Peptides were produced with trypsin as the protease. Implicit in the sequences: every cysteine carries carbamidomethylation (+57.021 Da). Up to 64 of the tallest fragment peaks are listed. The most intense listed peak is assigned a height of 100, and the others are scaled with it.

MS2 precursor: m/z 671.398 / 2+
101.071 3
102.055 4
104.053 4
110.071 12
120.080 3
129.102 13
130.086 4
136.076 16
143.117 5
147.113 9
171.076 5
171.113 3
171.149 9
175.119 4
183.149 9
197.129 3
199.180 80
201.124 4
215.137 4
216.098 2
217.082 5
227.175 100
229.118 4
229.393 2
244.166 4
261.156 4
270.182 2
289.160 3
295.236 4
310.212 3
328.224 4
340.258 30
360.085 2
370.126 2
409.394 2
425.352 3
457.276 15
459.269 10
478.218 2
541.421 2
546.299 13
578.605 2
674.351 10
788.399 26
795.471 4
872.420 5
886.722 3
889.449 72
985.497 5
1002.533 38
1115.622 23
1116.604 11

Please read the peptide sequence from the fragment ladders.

The neutral mass is 1340.781 Da for the 2+ precursor at m/z 671.398.

Here is the y series, read from the C-terminus and starting from water plus a proton (19.018):
y1 175.119: +156.101 = R
y2 289.160: +114.041 = N
y4 459.269: +170.109 = maybe A + V, or G + L/I; order not shown
y5 546.299: +87.030 = S
y6 674.351: +128.052 = Q
y7 788.399: +114.048 = N
y8 889.449: +101.050 = T
y9 1002.533: +113.084 = L/I
y10 1115.622: +113.089 = L/I
Going from the last y ion to the whole peptide (MH+): 226.17 = perhaps L/I + L/I

We read the b series from the N-terminus, starting from a proton (1.007):
b2 227.175: +226.168 = perhaps L/I + L/I
b3 340.258: +113.083 = L/I

The steps fix (226.168 Da)LLTNQS(170.109 Da)NR, where a mass stands for residues that they leave open. Any L could be I.

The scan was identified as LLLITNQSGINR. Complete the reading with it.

226.168: LL, 226.168 by calculation
170.109: GI, 170.106 by calculation
Whole peptide: calculated 1340.778 Da, measured 1340.781.

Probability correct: 99%
Labelled peaks: y1+ 175.119 | y2+ 289.160 | y4+ 459.269 | y5+ 546.299 | y6+ 674.351 | y7+ 788.399 | y8+ 889.449 | y9+ 1002.533 | y10+ 1115.622 | b2+ 227.175 | b3+ 340.258 | y8-NH3+ 872.420 | y9-NH3+ 985.497 | a2+ 199.180 | int(GI-CO) 143.117 | int(GI) 171.113 | int(IT-H2O) 197.129 | int(IT) 215.137 | int(TN) 216.098 | int(LIT-H2O) 310.212 | int(LIT) 328.224 | imm Q 101.071